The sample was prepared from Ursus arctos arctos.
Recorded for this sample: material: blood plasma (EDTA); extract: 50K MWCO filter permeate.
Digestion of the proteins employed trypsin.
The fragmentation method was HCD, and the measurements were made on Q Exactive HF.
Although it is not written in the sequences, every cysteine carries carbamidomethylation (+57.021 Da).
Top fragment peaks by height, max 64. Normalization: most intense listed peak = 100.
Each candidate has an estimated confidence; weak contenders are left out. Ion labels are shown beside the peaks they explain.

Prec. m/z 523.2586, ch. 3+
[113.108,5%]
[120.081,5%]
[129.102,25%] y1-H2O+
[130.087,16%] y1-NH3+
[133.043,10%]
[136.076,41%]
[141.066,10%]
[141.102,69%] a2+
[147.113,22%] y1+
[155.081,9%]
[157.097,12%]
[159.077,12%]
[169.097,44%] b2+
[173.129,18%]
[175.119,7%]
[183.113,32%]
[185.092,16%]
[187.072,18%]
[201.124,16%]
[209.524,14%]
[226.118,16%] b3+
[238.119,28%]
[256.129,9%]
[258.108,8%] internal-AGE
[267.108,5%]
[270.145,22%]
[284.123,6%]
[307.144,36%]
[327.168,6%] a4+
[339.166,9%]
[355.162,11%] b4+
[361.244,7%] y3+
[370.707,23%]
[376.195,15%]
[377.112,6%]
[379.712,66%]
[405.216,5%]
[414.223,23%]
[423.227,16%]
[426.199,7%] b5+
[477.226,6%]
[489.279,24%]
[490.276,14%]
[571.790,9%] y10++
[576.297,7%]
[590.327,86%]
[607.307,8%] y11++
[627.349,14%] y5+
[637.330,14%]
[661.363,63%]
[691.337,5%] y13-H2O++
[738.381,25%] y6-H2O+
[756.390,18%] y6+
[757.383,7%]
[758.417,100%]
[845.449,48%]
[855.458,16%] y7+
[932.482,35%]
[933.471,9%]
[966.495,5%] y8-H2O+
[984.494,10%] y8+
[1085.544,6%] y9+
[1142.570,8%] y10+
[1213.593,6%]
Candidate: [Delta:H(2)C(2)]-AAGEAGTEVEHETLK
Confidence in the match: 85%
Modifications: an acetaldehyde adduct on the N-terminus; Precursor error: +0.9 ppm; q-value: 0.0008; Observed mass: 1566.754 Da; Order not fixed by the main ion series: A1-A2, H11-E12, T13-L14